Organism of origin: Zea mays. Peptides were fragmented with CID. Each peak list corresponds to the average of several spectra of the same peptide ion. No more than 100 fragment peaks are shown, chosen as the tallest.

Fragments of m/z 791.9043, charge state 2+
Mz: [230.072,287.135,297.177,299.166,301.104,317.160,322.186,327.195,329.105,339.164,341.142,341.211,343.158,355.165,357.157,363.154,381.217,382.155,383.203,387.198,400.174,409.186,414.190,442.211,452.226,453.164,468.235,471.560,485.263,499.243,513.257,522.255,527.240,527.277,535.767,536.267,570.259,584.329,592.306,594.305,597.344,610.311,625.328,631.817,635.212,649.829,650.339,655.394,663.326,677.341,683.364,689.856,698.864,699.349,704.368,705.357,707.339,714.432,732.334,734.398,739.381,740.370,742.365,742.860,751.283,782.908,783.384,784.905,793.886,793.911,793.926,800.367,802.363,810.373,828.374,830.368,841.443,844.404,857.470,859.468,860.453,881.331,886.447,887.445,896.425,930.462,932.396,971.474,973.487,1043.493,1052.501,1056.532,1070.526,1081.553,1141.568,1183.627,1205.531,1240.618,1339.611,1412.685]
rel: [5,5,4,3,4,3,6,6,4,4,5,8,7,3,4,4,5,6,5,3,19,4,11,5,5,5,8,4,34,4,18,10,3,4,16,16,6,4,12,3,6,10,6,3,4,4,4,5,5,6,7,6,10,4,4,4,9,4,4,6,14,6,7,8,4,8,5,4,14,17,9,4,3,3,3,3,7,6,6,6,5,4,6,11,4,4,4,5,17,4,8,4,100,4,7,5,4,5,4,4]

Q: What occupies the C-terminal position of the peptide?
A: Lysine [K].

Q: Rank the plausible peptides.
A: VADGGLPSFGGPFHPK
Confidence: very strong, 99%
Also possible: none in contention

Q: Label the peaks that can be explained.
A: 1070.526 = y10, 485.263 = a6, 400.174 = b5, 513.257 = b6, 973.487 = y9, 536.267 = y10^2+ isotope, 535.767 = y10^2+, 739.381 = y7, 592.306 = y11^2+, 610.311 = b7, 782.908 = p-H2O^2+, 742.860 = y15^2+ isotope, 1052.501 = y10-H2O, 742.365 = y15^2+, 343.158 = b4, 382.155 = b5-H2O, 886.447 = y8, 625.328 = y5, 844.404 = b9, 230.072 = int. DGG, 1240.618 = y12, 381.217 = y3, 783.384 = p-NH3^2+, 1183.627 = y11, 1412.685 = y14, 1339.611 = b14, 527.240 = y10-NH3^2+

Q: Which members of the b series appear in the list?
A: b4, b5, b6, b7, b9 and b14.

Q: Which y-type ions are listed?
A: y3, y5, y7, y8, y9, y10, y11, y12, y14 and y15.

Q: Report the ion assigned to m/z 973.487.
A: The peak at m/z 973.487 is y9: the last 9 residues (SFGGPFHPK), charge 1+.